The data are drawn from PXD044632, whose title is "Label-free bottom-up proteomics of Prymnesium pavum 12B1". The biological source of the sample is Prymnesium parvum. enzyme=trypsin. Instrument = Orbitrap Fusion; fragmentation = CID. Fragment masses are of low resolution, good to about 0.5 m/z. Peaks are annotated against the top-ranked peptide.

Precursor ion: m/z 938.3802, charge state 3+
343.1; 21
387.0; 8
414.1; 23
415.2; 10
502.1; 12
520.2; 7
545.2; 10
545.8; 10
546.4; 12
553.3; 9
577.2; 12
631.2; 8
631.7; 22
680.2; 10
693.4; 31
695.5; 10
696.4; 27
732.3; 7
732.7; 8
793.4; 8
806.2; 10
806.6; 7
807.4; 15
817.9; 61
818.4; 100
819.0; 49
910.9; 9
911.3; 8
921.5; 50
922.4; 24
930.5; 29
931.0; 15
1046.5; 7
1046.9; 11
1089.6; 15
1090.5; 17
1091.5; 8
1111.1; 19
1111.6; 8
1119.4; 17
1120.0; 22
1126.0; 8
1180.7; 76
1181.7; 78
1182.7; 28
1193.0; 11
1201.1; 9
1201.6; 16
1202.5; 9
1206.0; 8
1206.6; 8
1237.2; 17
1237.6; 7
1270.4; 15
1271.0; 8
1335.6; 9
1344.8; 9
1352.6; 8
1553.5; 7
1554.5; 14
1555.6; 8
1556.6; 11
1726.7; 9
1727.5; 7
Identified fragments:
520.2,y4
806.6,y7
1089.6,y9
545.2,y9 2+
910.9,y17 2+
1119.4,y20 2+
1335.6,y24 2+
343.1,b3
414.1,b4
577.2,b5
1553.5,b14
911.3,b17 2+
818.4,y22-H2O 3+
1090.5,b10-H2O
631.2,y11 2+ or y5-NH3
First choice: C[Pyro-carbamidomethyl]AQAYEQC[Carbamidomethyl]GGKDSDGNPWGTKDEEK
Confidence in the match: possible
Observed mass: 2812.119 Da